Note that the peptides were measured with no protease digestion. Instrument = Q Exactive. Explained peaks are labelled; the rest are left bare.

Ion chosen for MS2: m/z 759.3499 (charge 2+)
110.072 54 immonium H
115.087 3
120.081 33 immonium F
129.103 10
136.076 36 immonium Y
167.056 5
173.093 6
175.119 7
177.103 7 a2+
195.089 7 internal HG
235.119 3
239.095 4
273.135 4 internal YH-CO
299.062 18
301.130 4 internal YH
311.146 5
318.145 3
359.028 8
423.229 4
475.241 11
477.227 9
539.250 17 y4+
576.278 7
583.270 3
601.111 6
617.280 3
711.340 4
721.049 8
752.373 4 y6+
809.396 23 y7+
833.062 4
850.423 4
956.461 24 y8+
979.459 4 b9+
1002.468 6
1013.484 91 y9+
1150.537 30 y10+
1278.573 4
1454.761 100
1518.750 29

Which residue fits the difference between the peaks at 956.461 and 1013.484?
Taking the difference yields 57.023, in agreement with glycine (G), residue mass 57.021.

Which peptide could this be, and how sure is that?
FGYHGFGGRPPYY
Est. probability: 99%
Other possibilities: none

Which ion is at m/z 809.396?
m/z 809.396 = y7+; the last 7 residues (GGRPPYY), charge 1+.

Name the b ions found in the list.
b9.

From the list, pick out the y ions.
y4, y6, y7, y8, y9 and y10.